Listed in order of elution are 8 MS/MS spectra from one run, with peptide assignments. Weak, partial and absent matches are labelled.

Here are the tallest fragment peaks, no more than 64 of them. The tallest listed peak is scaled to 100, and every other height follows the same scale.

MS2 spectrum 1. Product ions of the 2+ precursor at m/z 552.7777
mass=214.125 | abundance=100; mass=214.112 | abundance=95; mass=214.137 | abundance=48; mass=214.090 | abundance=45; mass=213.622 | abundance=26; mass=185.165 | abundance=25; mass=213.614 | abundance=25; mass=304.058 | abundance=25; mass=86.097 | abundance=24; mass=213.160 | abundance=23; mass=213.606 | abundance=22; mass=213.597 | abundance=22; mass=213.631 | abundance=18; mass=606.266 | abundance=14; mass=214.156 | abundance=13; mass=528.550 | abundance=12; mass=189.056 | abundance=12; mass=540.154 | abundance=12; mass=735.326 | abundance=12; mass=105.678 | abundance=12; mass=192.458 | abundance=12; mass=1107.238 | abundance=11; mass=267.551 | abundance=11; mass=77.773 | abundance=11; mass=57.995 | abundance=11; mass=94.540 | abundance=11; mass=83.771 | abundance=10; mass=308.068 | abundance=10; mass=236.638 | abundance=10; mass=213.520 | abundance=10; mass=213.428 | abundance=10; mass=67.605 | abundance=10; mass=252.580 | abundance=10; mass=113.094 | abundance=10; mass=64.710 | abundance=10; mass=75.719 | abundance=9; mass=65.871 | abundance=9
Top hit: LVSAGADGC[Carbamidomethyl]VR
Confidence: 0.60
Other candidates: something else (prob. 0.40)
Assignments: 86.097 (immonium L/I), 185.165 (a2), 213.160 (b2), 606.266 (y5)

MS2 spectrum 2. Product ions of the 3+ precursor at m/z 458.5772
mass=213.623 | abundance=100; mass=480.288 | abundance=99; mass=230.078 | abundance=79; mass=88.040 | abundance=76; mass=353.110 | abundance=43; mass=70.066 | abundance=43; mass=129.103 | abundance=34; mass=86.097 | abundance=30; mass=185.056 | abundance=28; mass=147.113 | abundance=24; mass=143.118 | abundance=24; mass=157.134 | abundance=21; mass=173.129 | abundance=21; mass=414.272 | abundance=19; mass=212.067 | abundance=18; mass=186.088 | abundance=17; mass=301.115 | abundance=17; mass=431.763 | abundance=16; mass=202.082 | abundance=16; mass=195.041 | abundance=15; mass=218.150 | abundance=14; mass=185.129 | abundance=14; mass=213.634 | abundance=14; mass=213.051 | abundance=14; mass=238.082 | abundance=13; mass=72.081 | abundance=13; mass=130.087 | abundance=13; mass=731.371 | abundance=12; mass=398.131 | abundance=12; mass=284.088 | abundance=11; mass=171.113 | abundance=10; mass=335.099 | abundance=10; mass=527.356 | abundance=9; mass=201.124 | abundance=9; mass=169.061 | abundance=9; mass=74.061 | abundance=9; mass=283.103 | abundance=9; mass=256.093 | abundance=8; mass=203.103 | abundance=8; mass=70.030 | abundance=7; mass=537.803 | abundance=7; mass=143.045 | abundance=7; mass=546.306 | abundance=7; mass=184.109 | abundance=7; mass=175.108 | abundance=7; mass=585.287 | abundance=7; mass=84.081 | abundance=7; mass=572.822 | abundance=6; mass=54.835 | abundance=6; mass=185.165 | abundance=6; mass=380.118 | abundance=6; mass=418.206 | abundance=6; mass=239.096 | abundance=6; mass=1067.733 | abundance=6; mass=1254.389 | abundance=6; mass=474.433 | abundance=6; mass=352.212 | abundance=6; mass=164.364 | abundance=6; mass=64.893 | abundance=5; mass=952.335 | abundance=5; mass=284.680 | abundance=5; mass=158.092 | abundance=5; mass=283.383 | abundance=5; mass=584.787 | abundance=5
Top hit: DNANPPTHLPVAK
Confidence: 0.99
Other candidates: none close
Calculated monoisotopic mass: 1372.7099 Da
Assignments: 70.066 (immonium P), 72.081 (immonium V), 74.061 (y1++), 84.081 (immonium K-NH3), 86.097 (immonium L/I), 88.040 (a1), 129.103 (y1-H2O), 130.087 (y1-NH3), 143.118 (internal VA-CO), 147.113 (y1), 158.092 (internal NA-CO), 171.113 (internal VA), 186.088 (internal NA), 201.124 (y2-NH3), 202.082 (a2), 212.067 (b2-H2O), 213.051 (b2-NH3), 218.150 (y2), 230.078 (b2), 283.103 (b3-H2O), 284.088 (b3-NH3), 301.115 (b3), 398.131 (b4-NH3), 414.272 (y4), 431.763 (y8++), 480.288 (y9++), 527.356 (y5), 546.306 (internal PPTHL)

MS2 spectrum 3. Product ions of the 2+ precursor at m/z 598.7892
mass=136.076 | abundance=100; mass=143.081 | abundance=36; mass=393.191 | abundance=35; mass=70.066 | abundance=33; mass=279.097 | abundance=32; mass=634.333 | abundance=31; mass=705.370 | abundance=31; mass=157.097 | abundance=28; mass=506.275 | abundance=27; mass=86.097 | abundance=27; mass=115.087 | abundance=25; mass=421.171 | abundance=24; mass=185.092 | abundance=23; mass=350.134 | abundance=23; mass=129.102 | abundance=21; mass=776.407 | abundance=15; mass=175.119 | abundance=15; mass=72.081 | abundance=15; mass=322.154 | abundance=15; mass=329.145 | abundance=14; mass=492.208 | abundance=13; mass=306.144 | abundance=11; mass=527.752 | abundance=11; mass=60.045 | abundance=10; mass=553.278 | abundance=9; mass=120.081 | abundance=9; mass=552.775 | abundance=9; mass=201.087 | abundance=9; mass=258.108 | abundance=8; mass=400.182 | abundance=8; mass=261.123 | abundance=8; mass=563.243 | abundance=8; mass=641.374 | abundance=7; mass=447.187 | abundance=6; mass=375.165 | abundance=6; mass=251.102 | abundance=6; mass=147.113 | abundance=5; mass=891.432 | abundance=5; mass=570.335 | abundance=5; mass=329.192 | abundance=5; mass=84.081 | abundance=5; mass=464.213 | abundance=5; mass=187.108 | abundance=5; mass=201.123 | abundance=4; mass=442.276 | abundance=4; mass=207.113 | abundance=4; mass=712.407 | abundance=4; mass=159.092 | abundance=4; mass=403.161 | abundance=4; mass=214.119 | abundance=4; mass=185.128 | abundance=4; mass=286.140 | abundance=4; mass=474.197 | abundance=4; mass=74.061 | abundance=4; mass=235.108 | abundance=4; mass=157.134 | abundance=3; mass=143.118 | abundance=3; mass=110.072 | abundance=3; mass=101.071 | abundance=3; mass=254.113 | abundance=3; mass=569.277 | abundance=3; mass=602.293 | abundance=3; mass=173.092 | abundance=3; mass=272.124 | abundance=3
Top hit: AAYDAAQLAM[Oxidation]R
Confidence: 0.99
Other candidates: none close
Calculated monoisotopic mass: 1195.5656 Da
Assignments: 86.097 (immonium L/I), 101.071 (immonium Q), 115.087 (a2), 136.076 (immonium Y), 143.081 (b2), 157.134 (internal LA-CO), 175.119 (y1), 185.128 (internal LA), 207.113 (internal AY-CO), 235.108 (internal AY), 251.102 (internal YD-CO), 258.108 (internal DAA), 279.097 (internal YD), 306.144 (b3), 322.154 (y2), 329.192 (y3-CH4SO), 350.134 (internal AYD), 393.191 (y3), 403.161 (b4-H2O), 421.171 (b4), 442.276 (y4-CH4SO), 464.213 (a5), 474.197 (b5-H2O), 492.208 (b5), 506.275 (y4), 527.752 (y9++), 563.243 (b6), 570.335 (y5-CH4SO), 634.333 (y5), 641.374 (y6-CH4SO), 705.370 (y6), 712.407 (y7-CH4SO), 776.407 (y7), 891.432 (y8)

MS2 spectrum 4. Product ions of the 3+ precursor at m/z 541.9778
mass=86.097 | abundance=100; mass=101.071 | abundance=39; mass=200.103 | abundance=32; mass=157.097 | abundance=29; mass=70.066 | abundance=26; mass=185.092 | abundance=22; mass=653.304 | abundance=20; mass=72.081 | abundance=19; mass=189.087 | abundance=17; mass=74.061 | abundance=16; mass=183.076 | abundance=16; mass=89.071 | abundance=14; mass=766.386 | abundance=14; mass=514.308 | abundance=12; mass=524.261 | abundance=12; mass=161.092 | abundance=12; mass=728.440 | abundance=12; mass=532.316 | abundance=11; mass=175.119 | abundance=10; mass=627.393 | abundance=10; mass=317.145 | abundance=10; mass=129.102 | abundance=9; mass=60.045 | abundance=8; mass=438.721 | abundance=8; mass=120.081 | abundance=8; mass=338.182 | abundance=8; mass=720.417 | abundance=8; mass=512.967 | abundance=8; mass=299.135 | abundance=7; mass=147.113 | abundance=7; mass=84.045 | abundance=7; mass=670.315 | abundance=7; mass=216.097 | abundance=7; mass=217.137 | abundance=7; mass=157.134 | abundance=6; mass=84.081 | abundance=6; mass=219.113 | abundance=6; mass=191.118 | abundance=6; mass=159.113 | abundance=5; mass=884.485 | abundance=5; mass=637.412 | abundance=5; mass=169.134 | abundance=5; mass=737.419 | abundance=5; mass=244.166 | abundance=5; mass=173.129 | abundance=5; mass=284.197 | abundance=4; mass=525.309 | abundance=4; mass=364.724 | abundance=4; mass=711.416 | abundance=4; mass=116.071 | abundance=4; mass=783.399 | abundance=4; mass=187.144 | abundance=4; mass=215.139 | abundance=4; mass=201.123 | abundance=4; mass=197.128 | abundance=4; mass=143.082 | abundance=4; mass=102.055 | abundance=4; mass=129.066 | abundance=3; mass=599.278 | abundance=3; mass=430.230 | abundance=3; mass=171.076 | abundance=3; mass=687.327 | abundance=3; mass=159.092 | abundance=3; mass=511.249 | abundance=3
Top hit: SPSNNVAILTLNRPK
Confidence: 0.99
Other candidates: none close
Calculated monoisotopic mass: 1622.9104 Da
Assignments: 60.045 (a1), 70.066 (immonium P), 72.081 (immonium V), 74.061 (y1++), 84.081 (immonium K-NH3), 86.097 (immonium L/I), 129.102 (y1-H2O), 147.113 (y1), 157.097 (a2), 185.092 (b2), 187.144 (internal LT-CO), 197.128 (internal LT-H2O), 215.139 (internal LT), 244.166 (y2), 284.197 (internal VAI), 299.135 (internal PSN), 364.724 (y6++), 512.967 (y14+++), 514.308 (y4), 599.278 (b6), 627.393 (y5), 670.315 (b7), 711.416 (y6-NH3), 720.417 (y13++), 728.440 (y6), 783.399 (b8)
Probable second peptide in the scan: TSQIEWYR (2+), giving 175.119 (y1), 189.087 (b2), 317.145 (b3), 338.182 (y2), 430.230 (b4), 524.261 (y3), 653.304 (y4), 766.386 (y5)

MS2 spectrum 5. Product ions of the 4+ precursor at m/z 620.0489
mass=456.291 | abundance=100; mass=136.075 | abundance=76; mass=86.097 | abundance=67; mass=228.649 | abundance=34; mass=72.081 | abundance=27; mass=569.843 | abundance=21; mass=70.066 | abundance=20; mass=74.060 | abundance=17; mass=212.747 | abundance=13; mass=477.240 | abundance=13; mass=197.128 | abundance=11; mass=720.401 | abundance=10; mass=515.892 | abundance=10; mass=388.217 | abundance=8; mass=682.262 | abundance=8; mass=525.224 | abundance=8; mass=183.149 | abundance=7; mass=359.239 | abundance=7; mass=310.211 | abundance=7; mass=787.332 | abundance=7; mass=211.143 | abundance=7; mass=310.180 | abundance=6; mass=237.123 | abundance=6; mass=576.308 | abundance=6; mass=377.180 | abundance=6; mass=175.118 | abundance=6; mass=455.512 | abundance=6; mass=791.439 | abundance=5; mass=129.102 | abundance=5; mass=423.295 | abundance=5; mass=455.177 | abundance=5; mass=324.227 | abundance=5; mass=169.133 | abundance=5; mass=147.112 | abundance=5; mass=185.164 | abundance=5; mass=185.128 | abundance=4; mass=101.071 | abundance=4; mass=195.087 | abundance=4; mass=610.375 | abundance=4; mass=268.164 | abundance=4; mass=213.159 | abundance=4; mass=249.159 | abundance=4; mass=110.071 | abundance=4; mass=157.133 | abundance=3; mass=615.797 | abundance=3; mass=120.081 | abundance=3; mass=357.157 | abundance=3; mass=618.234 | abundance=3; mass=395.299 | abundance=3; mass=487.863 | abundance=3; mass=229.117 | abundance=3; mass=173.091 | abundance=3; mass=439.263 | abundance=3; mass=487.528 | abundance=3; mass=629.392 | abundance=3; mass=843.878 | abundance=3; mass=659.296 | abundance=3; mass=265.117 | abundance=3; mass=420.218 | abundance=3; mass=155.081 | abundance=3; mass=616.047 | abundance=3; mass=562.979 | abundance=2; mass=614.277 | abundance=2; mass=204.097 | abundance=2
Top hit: AGGHHSC[Carbamidomethyl]EDFHQPIIATYPAIR
Confidence: 0.90
Other candidates: none close
Calculated monoisotopic mass: 2476.1706 Da
Assignments: 70.066 (immonium P), 74.060 (immonium T), 86.097 (immonium L/I), 101.071 (a2), 110.071 (immonium H), 120.081 (immonium F), 136.075 (immonium Y), 155.081 (internal AT-H2O), 157.133 (internal IA-CO), 173.091 (internal AT), 175.118 (y1), 183.149 (internal PI-CO), 185.128 (internal IA), 195.087 (internal GH), 211.143 (internal PI), 228.649 (y4++), 265.117 (b6-H2O++), 310.180 (y5++), 324.227 (internal PII), 359.239 (y3), 439.263 (y4-NH3), 455.177 (b12+++), 455.512 (b12+++ isotope), 456.291 (y4), 487.528 (b13+++), 487.863 (b13+++ isotope), 525.224 (b14+++), 615.797 (prec-NH3++++), 616.047 (prec-NH3++++ isotope), 618.234 (b11++), 682.262 (b12++), 720.401 (y6), 787.332 (b14++), 791.439 (y7), 843.878 (b15++)

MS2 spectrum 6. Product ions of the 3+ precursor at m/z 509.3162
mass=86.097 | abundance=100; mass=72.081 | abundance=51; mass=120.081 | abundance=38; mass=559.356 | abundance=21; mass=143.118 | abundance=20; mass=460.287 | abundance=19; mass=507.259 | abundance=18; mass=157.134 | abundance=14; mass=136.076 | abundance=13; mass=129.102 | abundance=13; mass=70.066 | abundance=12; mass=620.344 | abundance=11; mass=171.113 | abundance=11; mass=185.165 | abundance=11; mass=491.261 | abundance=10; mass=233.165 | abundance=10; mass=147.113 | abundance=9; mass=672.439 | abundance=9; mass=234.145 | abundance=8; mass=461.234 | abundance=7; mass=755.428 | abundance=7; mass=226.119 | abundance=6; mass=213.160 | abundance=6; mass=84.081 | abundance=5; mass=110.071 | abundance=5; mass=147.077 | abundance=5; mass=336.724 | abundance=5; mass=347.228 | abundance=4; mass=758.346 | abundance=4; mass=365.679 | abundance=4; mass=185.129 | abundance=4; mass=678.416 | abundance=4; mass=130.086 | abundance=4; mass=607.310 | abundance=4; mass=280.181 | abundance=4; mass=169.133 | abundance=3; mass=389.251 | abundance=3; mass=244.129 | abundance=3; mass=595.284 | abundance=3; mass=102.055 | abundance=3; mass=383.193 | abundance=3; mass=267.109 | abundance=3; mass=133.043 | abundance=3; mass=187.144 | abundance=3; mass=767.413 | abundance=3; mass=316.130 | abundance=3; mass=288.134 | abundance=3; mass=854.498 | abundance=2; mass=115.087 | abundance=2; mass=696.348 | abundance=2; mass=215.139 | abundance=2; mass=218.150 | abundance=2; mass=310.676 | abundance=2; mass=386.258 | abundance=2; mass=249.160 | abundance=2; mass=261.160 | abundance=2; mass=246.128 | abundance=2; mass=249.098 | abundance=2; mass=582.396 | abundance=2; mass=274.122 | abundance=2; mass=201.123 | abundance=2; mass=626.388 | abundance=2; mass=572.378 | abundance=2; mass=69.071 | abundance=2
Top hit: AVDKVLEVLVANKK
Confidence: 0.99
Other candidates: none close
Calculated monoisotopic mass: 1524.9239 Da
Assignments: 72.081 (immonium V), 84.081 (immonium K-NH3), 86.097 (immonium L/I), 102.055 (immonium E), 129.102 (y1-H2O), 130.086 (y1-NH3), 143.118 (a2), 147.113 (y1), 171.113 (b2), 185.165 (internal VL-CO), 213.160 (internal VL), 244.129 (internal DK), 280.181 (y5++), 336.724 (y6++), 386.258 (y7++), 389.251 (y3), 460.287 (y4), 559.356 (y5), 626.388 (b6), 672.439 (y6), 678.416 (y12++), 755.428 (b7), 854.498 (b8)
Probable second peptide in the scan: ALEHSGYFIC[Carbamidomethyl]LSK (3+), giving 185.129 (b2), 234.145 (y2), 347.228 (y3), 507.259 (y4), 595.284 (b6), 620.344 (y5), 758.346 (b7), 767.413 (y6)

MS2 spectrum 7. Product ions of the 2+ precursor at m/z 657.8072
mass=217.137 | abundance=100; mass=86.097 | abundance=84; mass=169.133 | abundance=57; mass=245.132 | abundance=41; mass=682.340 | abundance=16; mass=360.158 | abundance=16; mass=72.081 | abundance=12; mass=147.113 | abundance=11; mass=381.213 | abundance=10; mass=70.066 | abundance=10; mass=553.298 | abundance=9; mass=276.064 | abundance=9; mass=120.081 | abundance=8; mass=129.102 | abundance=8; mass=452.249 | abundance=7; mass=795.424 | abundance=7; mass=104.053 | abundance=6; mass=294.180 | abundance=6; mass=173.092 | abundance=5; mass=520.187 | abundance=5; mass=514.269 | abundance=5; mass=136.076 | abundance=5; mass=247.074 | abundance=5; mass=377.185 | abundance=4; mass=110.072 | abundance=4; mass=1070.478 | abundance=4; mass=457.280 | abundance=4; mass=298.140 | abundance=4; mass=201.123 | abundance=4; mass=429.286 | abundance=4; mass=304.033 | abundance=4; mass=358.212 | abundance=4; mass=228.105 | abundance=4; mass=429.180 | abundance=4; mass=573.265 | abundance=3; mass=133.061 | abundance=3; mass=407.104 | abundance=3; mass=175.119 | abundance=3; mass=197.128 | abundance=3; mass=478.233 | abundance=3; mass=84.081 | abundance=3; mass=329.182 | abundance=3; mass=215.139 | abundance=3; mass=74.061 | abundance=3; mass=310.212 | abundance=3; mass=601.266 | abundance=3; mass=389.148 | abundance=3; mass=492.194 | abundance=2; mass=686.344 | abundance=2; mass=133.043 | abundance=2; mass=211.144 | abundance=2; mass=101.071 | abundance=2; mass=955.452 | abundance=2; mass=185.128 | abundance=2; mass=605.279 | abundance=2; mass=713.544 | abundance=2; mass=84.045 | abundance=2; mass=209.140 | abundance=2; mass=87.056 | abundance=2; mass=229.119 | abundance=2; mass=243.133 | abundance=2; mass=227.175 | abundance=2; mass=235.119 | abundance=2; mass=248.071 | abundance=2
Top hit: LMDC[Carbamidomethyl]IETASFK
Confidence: 0.99
Other candidates: none close
Calculated monoisotopic mass: 1313.5996 Da
Assignments: 74.061 (immonium T), 84.045 (immonium E-H2O), 84.081 (immonium K-NH3), 86.097 (immonium L/I), 104.053 (immonium M), 120.081 (immonium F), 129.102 (y1-H2O), 133.043 (immonium C(cam)), 147.113 (y1), 173.092 (internal TA), 215.139 (internal IE-CO), 217.137 (a2), 243.133 (internal IE), 245.132 (b2), 247.074 (internal MD), 248.071 (internal DC[Carbamidomethyl]-CO), 276.064 (internal DC[Carbamidomethyl]), 294.180 (y2), 360.158 (b3), 381.213 (y3), 389.148 (internal DC[Carbamidomethyl]I), 407.104 (internal MDC[Carbamidomethyl]), 452.249 (y4), 478.233 (y8++), 492.194 (a4), 520.187 (b4), 553.298 (y5), 601.266 (y10++), 682.340 (y6), 795.424 (y7), 955.452 (y8), 1070.478 (y9)

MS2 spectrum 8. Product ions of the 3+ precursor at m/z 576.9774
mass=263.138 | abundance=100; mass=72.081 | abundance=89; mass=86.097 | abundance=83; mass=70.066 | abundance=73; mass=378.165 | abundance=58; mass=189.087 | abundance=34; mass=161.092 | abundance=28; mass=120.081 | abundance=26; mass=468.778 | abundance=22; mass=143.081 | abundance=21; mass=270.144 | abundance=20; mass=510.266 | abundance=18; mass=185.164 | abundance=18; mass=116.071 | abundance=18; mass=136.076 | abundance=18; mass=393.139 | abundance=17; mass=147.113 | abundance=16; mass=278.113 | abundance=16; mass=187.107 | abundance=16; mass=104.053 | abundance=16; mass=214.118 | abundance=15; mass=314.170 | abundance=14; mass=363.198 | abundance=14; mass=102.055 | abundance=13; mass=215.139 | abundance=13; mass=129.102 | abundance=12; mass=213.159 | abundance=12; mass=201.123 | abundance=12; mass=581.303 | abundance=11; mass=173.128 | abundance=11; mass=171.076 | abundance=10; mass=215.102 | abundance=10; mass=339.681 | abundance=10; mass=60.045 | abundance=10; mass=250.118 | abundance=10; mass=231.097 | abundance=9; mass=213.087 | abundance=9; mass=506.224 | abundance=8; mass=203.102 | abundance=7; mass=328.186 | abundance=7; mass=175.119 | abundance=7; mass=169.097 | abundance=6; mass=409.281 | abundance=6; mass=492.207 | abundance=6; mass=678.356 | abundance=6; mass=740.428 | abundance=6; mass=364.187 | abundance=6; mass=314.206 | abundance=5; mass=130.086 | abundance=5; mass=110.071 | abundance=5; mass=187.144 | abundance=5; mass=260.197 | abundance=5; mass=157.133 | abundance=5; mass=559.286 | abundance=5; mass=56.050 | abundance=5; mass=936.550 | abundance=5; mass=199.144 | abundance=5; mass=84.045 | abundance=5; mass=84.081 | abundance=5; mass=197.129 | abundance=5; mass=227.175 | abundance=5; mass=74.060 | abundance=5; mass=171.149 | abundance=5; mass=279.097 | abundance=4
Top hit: STVNYDLPVETHIIK
Confidence: 0.90
Other candidates: none close
Calculated monoisotopic mass: 1727.9094 Da
Assignments: 60.045 (a1), 70.066 (immonium P), 72.081 (immonium V), 74.060 (y1++), 84.045 (immonium E-H2O), 84.081 (immonium K-NH3), 86.097 (immonium L/I), 102.055 (immonium E), 110.071 (immonium H), 129.102 (y1-H2O), 130.086 (y1-NH3), 136.076 (immonium Y), 147.113 (y1), 161.092 (a2), 171.076 (b2-H2O), 173.128 (internal TV-CO), 187.144 (y3++), 189.087 (b2), 197.129 (internal PV), 201.123 (internal TV), 203.102 (internal ET-CO), 213.087 (internal ET-H2O), 214.118 (internal VN), 227.175 (internal II), 231.097 (internal ET), 250.118 (internal NY-CO), 260.197 (y2), 270.144 (b3-H2O), 278.113 (internal NY), 279.097 (internal YD), 393.139 (internal NYD), 468.778 (y8++), 492.207 (internal VNYD), 506.224 (internal NYDL), 740.428 (y6), 936.550 (y8)

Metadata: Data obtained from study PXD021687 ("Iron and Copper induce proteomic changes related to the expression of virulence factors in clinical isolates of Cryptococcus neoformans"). The sample was obtained from Cryptococcus neoformans VNI. The study asks how combined iron and copper exposure changes the cytoplasmic proteome of two clinical isolates of Cryptococcus neoformans var. grubii VNI with high and low pathogenicity. Each isolate was grown in minimal medium with or without 50 µM iron plus 500 µM copper, in four biological replicates, and the conditions were compared by label-free quantitative proteomics. Recorded for this sample: strain: clinical isolate 2807 (VNI); material: cytoplasmic protein extract of yeast cells; medium: minimal medium. The protease here was trypsin. Note that the instrument was Q Exactive HF.